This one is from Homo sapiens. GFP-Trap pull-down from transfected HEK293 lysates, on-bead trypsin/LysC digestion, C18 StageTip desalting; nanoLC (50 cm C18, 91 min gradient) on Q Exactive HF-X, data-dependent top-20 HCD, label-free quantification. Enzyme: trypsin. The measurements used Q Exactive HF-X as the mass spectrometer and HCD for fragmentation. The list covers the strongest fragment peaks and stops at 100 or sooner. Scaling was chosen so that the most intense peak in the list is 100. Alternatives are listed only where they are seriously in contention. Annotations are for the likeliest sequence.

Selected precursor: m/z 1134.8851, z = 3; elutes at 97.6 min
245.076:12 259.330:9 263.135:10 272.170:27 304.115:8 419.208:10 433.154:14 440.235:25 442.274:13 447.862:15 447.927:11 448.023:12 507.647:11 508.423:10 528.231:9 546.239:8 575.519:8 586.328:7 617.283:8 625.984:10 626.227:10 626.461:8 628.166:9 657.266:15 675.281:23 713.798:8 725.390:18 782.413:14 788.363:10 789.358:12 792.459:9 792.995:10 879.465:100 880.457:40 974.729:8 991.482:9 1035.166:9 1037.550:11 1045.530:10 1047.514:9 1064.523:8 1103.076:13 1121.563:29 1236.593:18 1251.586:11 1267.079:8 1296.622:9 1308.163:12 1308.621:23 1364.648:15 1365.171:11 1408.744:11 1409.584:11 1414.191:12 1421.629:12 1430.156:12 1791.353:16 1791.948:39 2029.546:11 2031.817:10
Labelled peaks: 245.076 = internal-DE, 272.170 = y2, 304.115 = b3, 433.154 = b4, 440.235 = y9^2, 442.274 = y4, 528.231 = b5-18, 546.239 = b5, 657.266 = b6-18, 675.281 = b6, 725.390 = y7, 782.413 = y8, 788.363 = b7, 879.465 = y9, 991.482 = y20^2, 1047.514 = y11-17, 1121.563 = y12, 1236.593 = y13, 1251.586 = y24^2
Putative peptide: STDELEIIDEYIKENGFGLDGGQPGPGEGLPR (fairly confident, 90%)
Molecular formula: C148H228N38O54
Precursor mass error: +2.1 ppm
Bonds covered: 14 of 31
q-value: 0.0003
Protein match: Transcription factor RelB (RELB, Q01201)
Organism: Homo sapiens
Precursor neutral mass: 3401.633 Da
Order not fixed by the main ion series: S1-D3, D9-I12, K13-L19, G21-Q23, P26-E28, G29-L30, P31-R32